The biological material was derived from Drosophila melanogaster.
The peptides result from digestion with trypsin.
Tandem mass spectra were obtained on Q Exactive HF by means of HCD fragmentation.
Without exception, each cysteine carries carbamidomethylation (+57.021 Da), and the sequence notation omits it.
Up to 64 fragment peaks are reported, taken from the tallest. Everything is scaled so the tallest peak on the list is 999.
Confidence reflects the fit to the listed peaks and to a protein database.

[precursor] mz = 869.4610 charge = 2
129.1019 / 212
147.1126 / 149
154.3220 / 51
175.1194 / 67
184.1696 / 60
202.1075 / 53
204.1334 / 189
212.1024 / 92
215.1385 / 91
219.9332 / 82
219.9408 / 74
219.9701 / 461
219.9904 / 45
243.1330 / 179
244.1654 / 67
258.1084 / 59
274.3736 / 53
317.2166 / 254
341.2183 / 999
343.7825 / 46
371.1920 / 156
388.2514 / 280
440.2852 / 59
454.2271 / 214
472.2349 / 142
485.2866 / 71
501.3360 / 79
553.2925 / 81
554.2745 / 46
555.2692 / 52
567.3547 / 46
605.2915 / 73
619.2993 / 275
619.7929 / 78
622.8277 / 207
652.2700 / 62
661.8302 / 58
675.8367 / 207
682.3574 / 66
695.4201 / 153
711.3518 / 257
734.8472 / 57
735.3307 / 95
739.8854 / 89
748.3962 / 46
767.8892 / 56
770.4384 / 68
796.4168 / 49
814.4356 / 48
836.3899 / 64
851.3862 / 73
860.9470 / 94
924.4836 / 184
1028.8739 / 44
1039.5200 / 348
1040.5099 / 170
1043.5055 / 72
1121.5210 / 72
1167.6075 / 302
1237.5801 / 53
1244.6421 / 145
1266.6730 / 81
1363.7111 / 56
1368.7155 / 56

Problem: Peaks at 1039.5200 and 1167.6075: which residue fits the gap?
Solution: Here the gap is 128.0875, a match for lysine (K) with its residue mass of 128.0950.

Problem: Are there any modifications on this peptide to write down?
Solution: Modifications to report: none.

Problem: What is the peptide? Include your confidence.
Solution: LEQTVKDNDGHLALGK (99%)

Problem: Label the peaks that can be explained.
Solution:
* 129.1019 = y1-H2O
* 147.1126 = y1
* 204.1334 = y2
* 215.1385 = a2
* 243.1330 = b2
* 258.1084 = internal-EQ
* 317.2166 = y3
* 371.1920 = b3
* 388.2514 = y4
* 454.2271 = b4-H2O
* 472.2349 = b4
* 501.3360 = y5
* 553.2925 = b5-H2O
* 554.2745 = b5-NH3
* 619.2993 = b11 2+
* 675.8367 = b12 2+
* 695.4201 = y7
* 711.3518 = b13 2+
* 739.8854 = y14-NH3 2+
* 748.3962 = y14 2+
* 767.8892 = b14 2+
* 796.4168 = b15 2+
* 814.4356 = b7
* 860.9470 = precursor-NH3 2+
* 924.4836 = y9
* 1039.5200 = y10
* 1043.5055 = b9
* 1167.6075 = y11
* 1237.5801 = b11
* 1266.6730 = y12

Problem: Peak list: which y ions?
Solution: y1, y2, y3, y4, y5, y7, y9, y10, y11, y12 and y14.